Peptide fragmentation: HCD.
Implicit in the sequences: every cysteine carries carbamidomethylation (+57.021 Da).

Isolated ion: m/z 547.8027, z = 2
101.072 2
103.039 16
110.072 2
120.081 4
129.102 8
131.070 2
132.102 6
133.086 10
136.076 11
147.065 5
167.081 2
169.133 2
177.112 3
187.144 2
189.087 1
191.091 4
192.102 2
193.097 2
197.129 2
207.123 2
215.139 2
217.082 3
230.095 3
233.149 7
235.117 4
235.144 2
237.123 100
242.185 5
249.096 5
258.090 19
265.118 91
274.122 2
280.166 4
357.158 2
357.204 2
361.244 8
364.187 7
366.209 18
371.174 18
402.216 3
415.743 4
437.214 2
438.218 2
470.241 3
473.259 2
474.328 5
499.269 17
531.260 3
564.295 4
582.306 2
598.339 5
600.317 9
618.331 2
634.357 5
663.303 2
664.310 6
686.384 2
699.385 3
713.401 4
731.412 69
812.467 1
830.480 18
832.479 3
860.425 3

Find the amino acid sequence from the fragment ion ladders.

The precursor m/z of 547.8027 at charge 2+ translates to a neutral mass of 1093.591 Da.

y series, C-terminal end first, starting from the mass of water plus a proton (19.018):
y1 132.102: +113.084 = L/I
y2 233.149: +101.047 = T
y3 361.244: +128.095 = K
y4 474.328: +113.084 = L/I
y5 634.357: +160.029 = C(+57.02)
y6 731.412: +97.055 = P
y7 830.480: +99.068 = V
Last y ion to whole peptide (MH+): 264.12 = a gap that fits T + Y (order open)

b-ion series, N-terminus onward, starting at 1.007 (a proton):
b2 265.118: +264.111 = a gap that fits T + Y (order open)
b3 364.187: +99.069 = V

Combined: [264.111 Da]VPCLKTL. These steps give only the mass of each gap. I and L are not distinguished.

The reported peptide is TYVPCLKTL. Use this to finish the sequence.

The gap of 264.111 is TY, calculated 264.111.
Peptide mass: 1093.584 Da (calculated).

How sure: confident, 99%
Ions assigned: 132.102 [y1] | 136.076 [imm. Y] | 169.133 [internal VP-CO] | 197.129 [internal VP] | 215.139 [y2-H2O] | 230.095 [internal PC-CO] | 233.149 [y2] | 237.123 [a2] | 242.185 [internal LK] | 258.090 [internal PC] | 265.118 [b2] | 274.122 [internal CL] | 357.158 [internal VPC] | 357.204 [y6-H2O²⁺] | 361.244 [y3] | 364.187 [b3] | 366.209 [y6²⁺] | 371.174 [internal PCL] | 402.216 [internal CLK] | 415.743 [y7²⁺] | 470.241 [internal VPCL] | 474.328 [y4] | 499.269 [internal PCLK] | 600.317 [internal PCLKT] | 634.357 [y5] | 713.401 [y6-H2O] | 731.412 [y6] | 812.467 [y7-H2O] | 830.480 [y7]